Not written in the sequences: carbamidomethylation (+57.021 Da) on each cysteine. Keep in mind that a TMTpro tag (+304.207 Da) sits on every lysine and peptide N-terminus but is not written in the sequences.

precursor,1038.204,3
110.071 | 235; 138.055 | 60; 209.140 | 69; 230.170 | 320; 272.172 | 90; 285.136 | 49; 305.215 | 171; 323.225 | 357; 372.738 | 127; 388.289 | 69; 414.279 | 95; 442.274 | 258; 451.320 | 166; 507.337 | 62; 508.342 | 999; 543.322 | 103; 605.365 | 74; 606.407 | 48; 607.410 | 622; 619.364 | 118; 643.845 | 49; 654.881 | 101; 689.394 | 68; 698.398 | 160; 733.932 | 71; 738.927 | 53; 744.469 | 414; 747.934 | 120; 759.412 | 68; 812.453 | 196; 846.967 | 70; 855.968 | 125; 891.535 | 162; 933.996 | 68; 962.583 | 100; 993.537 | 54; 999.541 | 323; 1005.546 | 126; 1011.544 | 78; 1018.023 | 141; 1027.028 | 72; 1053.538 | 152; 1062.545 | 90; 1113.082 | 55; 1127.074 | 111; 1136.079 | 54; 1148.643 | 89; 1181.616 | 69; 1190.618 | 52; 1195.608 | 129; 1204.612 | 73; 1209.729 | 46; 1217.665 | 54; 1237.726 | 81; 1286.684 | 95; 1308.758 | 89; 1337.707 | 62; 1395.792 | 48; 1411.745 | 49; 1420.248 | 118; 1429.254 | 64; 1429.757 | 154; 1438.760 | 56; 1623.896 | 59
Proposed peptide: DLRHTFSGVASVESSSGEAFHVGK
Confidence: probable, 90%
Modified residues: only the fixed ones | Chemical formula: C124[13C]14H216N34[15N]4O43 | Matched intensity: 37% | Cleavages seen: 7 of 23 | Protein: Alpha-2-HS-glycoprotein (AHSG, P12763) | Location: 310-333
Interpreted peaks:
110.071 | 235 [imm(H)]; 138.055 | 60 [?]; 209.140 | 69 [?]; 230.170 | 320 [?]; 272.172 | 90 [?]; 285.136 | 49 [?]; 305.215 | 171 [whole tag]; 323.225 | 357 [?]; 372.738 | 127 [y4 2+]; 388.289 | 69 [?]; 414.279 | 95 [?]; 442.274 | 258 [?]; 451.320 | 166 [y1]; 507.337 | 62 [?]; 508.342 | 999 [y2]; 543.322 | 103 [?]; 605.365 | 74 [?]; 606.407 | 48 [?]; 607.410 | 622 [y3]; 619.364 | 118 [?]; 643.845 | 49 [?]; 654.881 | 101 [?]; 689.394 | 68 [?]; 698.398 | 160 [?]; 733.932 | 71 [?]; 738.927 | 53 [?]; 744.469 | 414 [y4]; 747.934 | 120 [?]; 759.412 | 68 [?]; 812.453 | 196 [?]; 846.967 | 70 [?]; 855.968 | 125 [?]; 891.535 | 162 [y5]; 933.996 | 68 [?]; 962.583 | 100 [y6]; 993.537 | 54 [?]; 999.541 | 323 [?]; 1005.546 | 126 [?]; 1011.544 | 78 [?]; 1018.023 | 141 [?]; 1027.028 | 72 [?]; 1053.538 | 152 [?]; 1062.545 | 90 [?]; 1113.082 | 55 [?]; 1127.074 | 111 [?]; 1136.079 | 54 [?]; 1148.643 | 89 [y8]; 1181.616 | 69 [?]; 1190.618 | 52 [?]; 1195.608 | 129 [?]; 1204.612 | 73 [?]; 1209.729 | 46 [?]; 1217.665 | 54 [y9-H2O]; 1237.726 | 81 [?]; 1286.684 | 95 [?]; 1308.758 | 89 [?]; 1337.707 | 62 [?]; 1395.792 | 48 [?]; 1411.745 | 49 [?]; 1420.248 | 118 [?]; 1429.254 | 64 [?]; 1429.757 | 154 [?]; 1438.760 | 56 [?]; 1623.896 | 59 [?]

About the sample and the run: organism=Homo sapiens. The study asks how 3D spheroid culture, which mimics malignant peritoneal effusion, changes the proteome and phosphoproteome of high grade endometrial carcinoma cells, and whether the kinase MAPK14 (p38a) is needed for these changes. Wild type and MAPK14 knockout HEC-50B cells were grown as 2D monolayers or 3D spheroids for 12 days in biological triplicate, then TMTpro 16plex labelled and pooled. These runs are the phosphopeptide-enriched fractions of the pooled plex. CSK lysis, reduction/alkylation, LysC/trypsin digestion, TMTpro 16plex labelling, pooling, high pH reversed-phase fractionation, Fe-NTA phosphopeptide enrichment; nanoLC on Aurora C18, 100 min gradient, Orbitrap Exploris 480 turboTMTpro, HCD. Conditions of this sample: strain: HEC-50B; material: cells; time: 12 days culture; extract: phosphopeptides (Fe-NTA enrichment); mixed conditions: wild type and MAPK14 knockout, 2D monolayer and 3D spheroid; fraction: 4. For digestion, trypsin was used. Acquisition details: instrument Orbitrap Exploris 480, fragmentation HCD.